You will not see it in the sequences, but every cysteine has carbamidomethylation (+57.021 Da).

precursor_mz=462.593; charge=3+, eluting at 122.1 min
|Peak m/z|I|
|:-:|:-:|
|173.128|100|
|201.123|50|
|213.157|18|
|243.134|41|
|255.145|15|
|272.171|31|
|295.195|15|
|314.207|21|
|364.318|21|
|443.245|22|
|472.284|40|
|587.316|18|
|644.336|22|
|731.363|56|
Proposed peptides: {"SLLEVLSGDSLPR": "secure"}
Chemical formula: C60H104N16O21; Monoisotopic mass: 1384.7562 Da; Organism: Homo sapiens; Neutral mass: 1384.757 Da; Peptide ends: one end was not made by the enzyme
Peak labels:
a_2 173.128
b_2 201.123
internal VL 213.157
internal LE 243.134
y_2-17 255.145
y_2 272.171
b_3 314.207
b_4 443.245
y_4 472.284
y_5 587.316
y_6 644.336
y_7 731.363

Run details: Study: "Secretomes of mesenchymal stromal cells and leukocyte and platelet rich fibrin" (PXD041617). The material is from Homo sapiens. The sample: material: L-PRF conditioned medium; extract: conditioned medium, 3 kDa ultrafiltration. Proteolytic enzyme: trypsin. Note that the data were acquired on LTQ Orbitrap Elite with HCD fragmentation.